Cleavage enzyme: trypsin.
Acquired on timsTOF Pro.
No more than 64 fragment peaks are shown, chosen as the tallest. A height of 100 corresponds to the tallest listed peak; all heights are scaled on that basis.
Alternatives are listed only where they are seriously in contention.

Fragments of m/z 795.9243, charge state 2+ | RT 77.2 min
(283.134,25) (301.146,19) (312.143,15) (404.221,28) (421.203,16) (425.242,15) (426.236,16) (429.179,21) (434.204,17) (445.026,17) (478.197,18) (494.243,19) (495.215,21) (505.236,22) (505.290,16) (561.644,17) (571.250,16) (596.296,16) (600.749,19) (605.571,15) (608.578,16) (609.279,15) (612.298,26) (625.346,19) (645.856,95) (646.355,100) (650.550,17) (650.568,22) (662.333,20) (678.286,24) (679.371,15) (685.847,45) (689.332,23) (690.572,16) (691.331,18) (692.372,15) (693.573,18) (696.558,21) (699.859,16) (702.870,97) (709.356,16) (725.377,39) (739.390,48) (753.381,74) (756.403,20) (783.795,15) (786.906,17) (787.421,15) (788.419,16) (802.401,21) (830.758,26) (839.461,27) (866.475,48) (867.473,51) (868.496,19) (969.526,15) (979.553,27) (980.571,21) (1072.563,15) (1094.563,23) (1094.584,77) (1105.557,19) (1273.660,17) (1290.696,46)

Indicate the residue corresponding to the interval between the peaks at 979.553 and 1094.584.
The peaks are 115.031 apart, matching aspartate (D) with residue mass 115.027.

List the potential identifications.
1. VSNPVDILSYVAWK - 99%

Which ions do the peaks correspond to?
283.134: b3-H2O
301.146: b3
404.221: y3
421.203: SYVA internal
612.298: b6
625.346: PVDILS internal
645.856: y11^2
646.355: y11^2 M+1
702.870: y12^2
725.377: b7
753.381: y6
786.906: precursor-H2O^2
787.421: precursor-NH3^2
866.475: y7
867.473: y7 M+1
979.553: y8
1094.584: y9
1273.660: y11-NH3
1290.696: y11

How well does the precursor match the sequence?
Referenced to the computed m/z of 795.9299, the error is -7.1 ppm.

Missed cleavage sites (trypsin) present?
No missed sites.

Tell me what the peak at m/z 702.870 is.
The peak at m/z 702.870 is y12^2: the last 12 residues (NPVDILSYVAWK), charge 2+.